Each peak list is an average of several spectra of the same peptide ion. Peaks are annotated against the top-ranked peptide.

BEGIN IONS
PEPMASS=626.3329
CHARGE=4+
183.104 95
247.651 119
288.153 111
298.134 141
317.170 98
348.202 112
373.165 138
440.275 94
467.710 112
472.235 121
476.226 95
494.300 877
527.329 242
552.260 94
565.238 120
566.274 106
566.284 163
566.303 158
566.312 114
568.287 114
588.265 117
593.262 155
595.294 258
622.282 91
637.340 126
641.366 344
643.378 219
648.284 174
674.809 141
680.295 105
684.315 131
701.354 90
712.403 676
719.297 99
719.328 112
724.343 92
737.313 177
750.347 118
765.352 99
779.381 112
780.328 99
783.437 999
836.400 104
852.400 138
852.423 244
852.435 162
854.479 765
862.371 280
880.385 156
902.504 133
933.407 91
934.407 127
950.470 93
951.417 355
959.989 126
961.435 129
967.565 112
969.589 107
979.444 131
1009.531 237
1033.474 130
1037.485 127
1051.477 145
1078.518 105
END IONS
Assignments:
494.300	y4+
247.651	y4++
641.366	y5+ +F
712.403	y6+ +A
783.437	y7+ +A
854.479	y8+ +A
967.565	y9+ +I
852.435	y19++
373.165	b4+
950.470	y21-H2O++
348.202	int PHL
Possible sequences:
* GIDSLVDVGGGHGGAATAIAAAFPHLK, probable
PTMs: none; Molecular formula: C111H176N32O34; Theoretical neutral mass: 2501.3027 Da; Share of listed intensity explained: 37%

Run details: Derived from Zea mays. Frag. method: CID.